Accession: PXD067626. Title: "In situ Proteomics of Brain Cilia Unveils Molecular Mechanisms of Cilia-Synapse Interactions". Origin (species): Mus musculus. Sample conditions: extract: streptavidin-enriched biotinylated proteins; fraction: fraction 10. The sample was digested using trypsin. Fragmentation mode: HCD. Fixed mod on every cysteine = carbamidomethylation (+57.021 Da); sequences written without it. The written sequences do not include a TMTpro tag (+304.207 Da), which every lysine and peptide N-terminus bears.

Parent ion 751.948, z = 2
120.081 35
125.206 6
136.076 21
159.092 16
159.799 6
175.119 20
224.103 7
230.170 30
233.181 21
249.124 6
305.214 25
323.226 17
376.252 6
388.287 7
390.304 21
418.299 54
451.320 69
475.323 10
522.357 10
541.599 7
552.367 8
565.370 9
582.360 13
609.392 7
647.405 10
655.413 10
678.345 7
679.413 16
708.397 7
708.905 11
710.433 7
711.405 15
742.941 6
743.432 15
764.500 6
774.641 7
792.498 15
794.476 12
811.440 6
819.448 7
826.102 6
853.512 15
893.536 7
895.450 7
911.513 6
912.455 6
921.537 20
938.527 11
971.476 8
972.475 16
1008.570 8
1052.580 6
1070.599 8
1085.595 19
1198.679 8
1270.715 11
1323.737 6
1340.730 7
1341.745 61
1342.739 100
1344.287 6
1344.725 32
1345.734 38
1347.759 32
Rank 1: IFNLMEK, probability 60% or IFNLEMK, probability 20%
These differ by one swap of neighbours.
Interpreted peaks for the leading candidate: 120.081 is immonium F, 305.214 is intact tag, 390.304 is a1, 418.299 is b1, 451.320 is y1, 565.370 is b2, 679.413 is b3, 711.405 is y3, 742.941 is p-H2O(2+), 743.432 is p-NH3(2+), 764.500 is a4, 792.498 is b4, 938.527 is y5, 1052.580 is b6, 1085.595 is y6